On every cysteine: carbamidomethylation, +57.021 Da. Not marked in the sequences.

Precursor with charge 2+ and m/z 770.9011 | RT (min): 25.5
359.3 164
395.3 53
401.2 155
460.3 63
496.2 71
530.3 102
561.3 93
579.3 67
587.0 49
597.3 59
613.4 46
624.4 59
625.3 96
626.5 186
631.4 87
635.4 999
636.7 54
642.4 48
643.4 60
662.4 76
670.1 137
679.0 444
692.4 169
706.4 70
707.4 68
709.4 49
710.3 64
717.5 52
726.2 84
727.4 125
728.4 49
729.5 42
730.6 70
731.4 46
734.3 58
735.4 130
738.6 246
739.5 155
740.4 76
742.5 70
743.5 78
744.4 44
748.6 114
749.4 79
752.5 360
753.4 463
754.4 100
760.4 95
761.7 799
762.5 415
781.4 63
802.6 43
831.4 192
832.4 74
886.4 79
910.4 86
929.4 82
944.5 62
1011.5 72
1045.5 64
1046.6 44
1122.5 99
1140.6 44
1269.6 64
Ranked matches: {"ALSPGTQSHTCLLR": 0.99}
Elemental formula: C64H109N21O21S | Monoisotopic mass: 1539.7828 Da | Matched intensity: 41% | Bonds covered: 9 of 13 | Precursor neutral mass: 1539.788 Da | Order taken from the database: G5-Q7, L12-R14
Peak identities:
635.4: y11 2+
761.7: precursor-H2O 2+
679.0: y12 2+
626.5: y11-H2O 2+
401.2: y3
670.1: y12-H2O 2+
735.4: y13 2+
1122.5: b11-H2O
561.3: y4
886.4: y7
662.4: y5
742.5: b8
1269.6: y11
781.4: y6-H2O
587.0: y10 2+
1140.6: b11

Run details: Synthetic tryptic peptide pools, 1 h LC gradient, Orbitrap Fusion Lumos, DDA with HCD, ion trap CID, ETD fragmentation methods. Sample conditions: run type: standard; material: synthetic tryptic peptide pool. Which fragmentation method? CID. Fragment tolerance: 0.5 m/z. Material: synthetic peptides.